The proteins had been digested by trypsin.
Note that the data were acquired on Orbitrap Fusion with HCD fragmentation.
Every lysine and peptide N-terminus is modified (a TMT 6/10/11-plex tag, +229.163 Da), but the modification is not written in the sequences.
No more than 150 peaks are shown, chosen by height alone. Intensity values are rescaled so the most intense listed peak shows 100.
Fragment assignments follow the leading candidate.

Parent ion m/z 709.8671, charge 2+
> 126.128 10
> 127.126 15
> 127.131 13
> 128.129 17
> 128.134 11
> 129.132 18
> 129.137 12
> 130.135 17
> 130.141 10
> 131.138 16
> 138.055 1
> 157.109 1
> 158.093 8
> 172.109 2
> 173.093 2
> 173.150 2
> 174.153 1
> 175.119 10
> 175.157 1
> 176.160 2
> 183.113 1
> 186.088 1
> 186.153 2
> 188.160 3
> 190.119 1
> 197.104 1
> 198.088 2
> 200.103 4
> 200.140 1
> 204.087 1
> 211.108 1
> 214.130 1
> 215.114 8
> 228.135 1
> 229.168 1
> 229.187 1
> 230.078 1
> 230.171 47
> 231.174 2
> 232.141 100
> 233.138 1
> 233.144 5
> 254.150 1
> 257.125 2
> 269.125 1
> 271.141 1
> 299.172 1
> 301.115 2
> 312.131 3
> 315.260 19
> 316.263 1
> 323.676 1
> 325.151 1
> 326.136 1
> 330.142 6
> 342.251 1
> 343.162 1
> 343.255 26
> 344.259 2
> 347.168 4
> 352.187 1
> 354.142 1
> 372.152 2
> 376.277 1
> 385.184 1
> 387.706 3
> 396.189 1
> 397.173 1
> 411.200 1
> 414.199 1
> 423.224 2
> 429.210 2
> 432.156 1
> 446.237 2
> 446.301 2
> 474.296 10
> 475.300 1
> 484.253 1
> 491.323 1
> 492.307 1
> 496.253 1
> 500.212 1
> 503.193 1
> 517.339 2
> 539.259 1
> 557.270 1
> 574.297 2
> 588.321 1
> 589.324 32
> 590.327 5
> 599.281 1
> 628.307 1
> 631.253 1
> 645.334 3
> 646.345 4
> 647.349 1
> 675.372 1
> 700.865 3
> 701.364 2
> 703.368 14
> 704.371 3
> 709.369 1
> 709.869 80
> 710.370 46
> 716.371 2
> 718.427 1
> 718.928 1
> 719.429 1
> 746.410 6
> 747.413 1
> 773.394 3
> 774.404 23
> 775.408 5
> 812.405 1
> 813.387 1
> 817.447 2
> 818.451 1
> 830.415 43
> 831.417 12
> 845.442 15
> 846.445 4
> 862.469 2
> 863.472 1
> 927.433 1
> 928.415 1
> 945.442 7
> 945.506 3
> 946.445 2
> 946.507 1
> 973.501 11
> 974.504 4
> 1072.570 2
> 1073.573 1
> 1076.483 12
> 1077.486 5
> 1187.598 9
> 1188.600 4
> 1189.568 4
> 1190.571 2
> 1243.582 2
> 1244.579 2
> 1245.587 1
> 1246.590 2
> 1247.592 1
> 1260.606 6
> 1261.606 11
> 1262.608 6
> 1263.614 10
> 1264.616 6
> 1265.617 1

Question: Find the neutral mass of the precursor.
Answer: 1417.720 Da, i.e. (m/z − 1.00728) × 2.

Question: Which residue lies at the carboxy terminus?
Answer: R = arginine.

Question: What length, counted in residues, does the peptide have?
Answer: 12 residues long.

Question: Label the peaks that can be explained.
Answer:
175.119,y1
232.141,y2
347.168,y3
446.237,y4
574.297,y5
645.334,y6
716.371,y7
773.394,y8
830.415,y9
945.442,y10
1076.483,y11
343.255,b1
474.296,b2
589.324,b3
646.345,b4
703.368,b5
774.404,b6
845.442,b7
973.501,b8
1072.570,b9
1187.598,b10
157.109,y1-H2O
158.093,y1-NH3
214.130,y2-H2O
215.114,y2-NH3
330.142,y3-NH3
429.210,y4-NH3
557.270,y5-NH3
628.307,y6-NH3
812.405,y9-H2O
813.387,y9-NH3
927.433,y10-H2O
928.415,y10-NH3
315.260,a1
446.301,a2
675.372,a5
746.410,a6
817.447,a7
945.506,a8
700.865,parent-H2O++
709.869,parent++
172.109,internal AQ-CO
186.088,internal GGA
200.103,internal AQ
200.140,internal QV-CO
228.135,internal QV
230.078,internal DGG
257.125,internal GGAA
271.141,internal AAQ
299.172,internal AQV
301.115,internal DGGA
343.162,internal QVD
414.199,internal AQVD
230.171,tag ion
126.128,tag reporter
127.126,tag reporter
127.131,tag reporter
128.129,tag reporter
128.134,tag reporter
129.132,tag reporter
129.137,tag reporter
130.135,tag reporter
130.141,tag reporter
131.138,tag reporter
231.174,tag ion isotope
233.144,y2 isotope
316.263,a1 isotope
344.259,b1 isotope
475.300,b2 isotope
590.327,b3 isotope
647.349,b4 isotope
701.364,parent-H2O++ isotope
704.371,b5 isotope
710.370,parent++ isotope
747.413,a6 isotope
775.408,b6 isotope
818.451,a7 isotope
831.417,y9 isotope
846.445,b7 isotope
946.445,y10 isotope
946.507,a8 isotope
974.504,b8 isotope
1073.573,b9 isotope
1077.486,y11 isotope
1188.600,b10 isotope

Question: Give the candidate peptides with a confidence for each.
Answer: {"LMDGGAAQVDGR": "near certain, 99%"}

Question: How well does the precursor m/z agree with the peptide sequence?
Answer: Theoretical m/z 709.8666; mass error +0.7 ppm.

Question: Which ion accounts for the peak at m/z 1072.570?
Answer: The ion at m/z 1072.570 is b9, corresponding to the first 9 residues (LMDGGAAQV), charge 1+.